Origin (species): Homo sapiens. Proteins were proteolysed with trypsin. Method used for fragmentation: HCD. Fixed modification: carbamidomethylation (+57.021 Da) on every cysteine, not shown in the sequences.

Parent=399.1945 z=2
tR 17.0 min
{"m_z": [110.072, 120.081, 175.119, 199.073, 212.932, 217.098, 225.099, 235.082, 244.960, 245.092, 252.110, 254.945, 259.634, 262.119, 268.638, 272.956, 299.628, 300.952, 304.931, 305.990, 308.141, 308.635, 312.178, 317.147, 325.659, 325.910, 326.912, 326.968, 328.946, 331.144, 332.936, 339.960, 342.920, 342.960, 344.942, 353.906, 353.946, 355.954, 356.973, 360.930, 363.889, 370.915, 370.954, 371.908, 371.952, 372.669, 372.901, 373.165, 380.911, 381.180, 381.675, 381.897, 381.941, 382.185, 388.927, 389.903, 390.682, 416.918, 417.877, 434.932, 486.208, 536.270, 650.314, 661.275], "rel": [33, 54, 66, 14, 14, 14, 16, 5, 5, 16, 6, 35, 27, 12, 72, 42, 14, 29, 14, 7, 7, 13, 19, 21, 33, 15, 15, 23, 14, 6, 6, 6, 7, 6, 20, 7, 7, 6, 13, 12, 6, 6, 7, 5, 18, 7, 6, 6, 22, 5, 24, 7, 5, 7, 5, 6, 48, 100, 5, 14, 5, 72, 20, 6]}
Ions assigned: 110.072 immonium H, 120.081 immonium F, 175.119 y1, 225.099 internal HS, 245.092 b2-NH3, 252.110 internal NH, 259.634 y4-H2O++, 262.119 b2, 268.638 y4++, 312.178 y2, 317.147 y5-NH3++, 325.659 y5++, 382.185 y3-NH3, 390.682 prec-NH3++, 486.208 b4, 536.270 y4, 650.314 y5
Rank 1: FNHSHR
Estimated probability: 60%
Other contenders: something unlisted (prob. 40%)
Neutral mass: 796.374 Da